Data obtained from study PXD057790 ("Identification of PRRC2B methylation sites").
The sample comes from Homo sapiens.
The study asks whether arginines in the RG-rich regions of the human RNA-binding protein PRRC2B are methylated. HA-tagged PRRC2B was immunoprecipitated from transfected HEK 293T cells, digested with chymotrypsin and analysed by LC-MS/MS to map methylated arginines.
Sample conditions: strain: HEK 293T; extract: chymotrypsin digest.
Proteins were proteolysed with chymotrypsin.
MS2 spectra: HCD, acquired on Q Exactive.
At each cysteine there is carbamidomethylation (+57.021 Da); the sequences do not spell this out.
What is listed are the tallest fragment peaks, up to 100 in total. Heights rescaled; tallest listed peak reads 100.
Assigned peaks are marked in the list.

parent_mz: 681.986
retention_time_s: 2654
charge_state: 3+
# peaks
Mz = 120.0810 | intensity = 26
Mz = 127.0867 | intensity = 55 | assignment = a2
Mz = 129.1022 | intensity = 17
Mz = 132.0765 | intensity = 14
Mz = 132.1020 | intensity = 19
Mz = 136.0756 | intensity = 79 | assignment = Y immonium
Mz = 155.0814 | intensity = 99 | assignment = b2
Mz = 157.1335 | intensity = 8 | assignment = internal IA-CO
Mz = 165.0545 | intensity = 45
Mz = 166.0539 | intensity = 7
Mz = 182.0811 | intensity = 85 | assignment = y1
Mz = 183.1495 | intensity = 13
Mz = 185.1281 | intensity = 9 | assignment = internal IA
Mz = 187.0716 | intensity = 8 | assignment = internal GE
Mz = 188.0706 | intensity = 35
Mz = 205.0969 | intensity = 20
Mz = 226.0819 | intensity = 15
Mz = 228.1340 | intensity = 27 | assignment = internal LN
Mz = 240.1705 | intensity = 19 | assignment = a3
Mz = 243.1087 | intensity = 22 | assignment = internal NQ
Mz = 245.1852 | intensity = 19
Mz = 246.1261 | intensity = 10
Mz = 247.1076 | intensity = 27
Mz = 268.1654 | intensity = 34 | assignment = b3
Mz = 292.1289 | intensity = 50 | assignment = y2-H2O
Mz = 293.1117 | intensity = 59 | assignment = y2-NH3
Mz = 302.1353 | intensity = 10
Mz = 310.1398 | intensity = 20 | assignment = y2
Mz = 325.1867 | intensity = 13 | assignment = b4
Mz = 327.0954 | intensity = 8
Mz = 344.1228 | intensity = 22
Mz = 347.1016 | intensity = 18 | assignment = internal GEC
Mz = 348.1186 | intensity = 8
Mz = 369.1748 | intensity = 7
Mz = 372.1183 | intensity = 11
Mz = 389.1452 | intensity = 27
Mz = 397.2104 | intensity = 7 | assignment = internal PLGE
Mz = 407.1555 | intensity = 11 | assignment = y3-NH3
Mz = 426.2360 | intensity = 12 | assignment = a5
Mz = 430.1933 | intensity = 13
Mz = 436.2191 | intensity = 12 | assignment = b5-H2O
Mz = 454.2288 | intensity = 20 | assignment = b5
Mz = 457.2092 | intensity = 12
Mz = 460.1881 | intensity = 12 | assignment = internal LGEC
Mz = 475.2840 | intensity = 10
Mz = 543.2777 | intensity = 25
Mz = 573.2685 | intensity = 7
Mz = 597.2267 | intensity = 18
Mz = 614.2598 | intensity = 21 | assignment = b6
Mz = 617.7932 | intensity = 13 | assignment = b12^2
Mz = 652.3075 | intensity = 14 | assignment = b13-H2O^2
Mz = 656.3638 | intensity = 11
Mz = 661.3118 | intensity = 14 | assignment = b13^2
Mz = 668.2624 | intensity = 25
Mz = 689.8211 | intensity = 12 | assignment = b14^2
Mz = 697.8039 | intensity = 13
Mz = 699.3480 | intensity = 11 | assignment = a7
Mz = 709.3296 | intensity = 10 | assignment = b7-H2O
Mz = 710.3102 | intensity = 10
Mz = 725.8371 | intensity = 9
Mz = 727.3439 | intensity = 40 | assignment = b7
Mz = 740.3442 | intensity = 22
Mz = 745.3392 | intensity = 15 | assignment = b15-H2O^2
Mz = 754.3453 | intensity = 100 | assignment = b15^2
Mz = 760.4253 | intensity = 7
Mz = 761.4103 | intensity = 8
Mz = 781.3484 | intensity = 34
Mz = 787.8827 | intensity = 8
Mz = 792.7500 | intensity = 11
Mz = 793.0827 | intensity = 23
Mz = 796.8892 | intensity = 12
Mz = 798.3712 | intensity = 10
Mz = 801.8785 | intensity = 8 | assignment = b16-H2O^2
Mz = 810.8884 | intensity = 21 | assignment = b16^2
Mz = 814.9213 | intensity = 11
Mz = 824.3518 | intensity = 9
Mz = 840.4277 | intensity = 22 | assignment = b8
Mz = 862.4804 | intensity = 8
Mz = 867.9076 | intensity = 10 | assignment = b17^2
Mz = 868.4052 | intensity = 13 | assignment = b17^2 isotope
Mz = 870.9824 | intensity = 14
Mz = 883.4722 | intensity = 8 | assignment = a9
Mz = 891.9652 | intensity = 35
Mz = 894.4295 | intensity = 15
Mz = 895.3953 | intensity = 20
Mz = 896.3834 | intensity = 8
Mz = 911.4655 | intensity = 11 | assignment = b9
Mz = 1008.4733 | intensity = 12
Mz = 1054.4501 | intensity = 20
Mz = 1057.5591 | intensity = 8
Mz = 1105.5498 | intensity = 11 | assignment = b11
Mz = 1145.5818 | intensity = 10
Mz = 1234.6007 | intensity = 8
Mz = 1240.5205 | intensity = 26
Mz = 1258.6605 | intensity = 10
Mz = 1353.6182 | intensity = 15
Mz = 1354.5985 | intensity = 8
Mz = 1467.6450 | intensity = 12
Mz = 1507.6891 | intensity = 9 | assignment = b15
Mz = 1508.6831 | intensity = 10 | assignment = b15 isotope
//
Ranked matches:
1. GPLGECIIAGHESGELNQY (confidence 0.99)
Elemental formula: C87H134N24O31S
Theoretical neutral mass: 2042.9368 Da
Cleavages seen: 16 of 18
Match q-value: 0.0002
Neutral mass: 2042.936 Da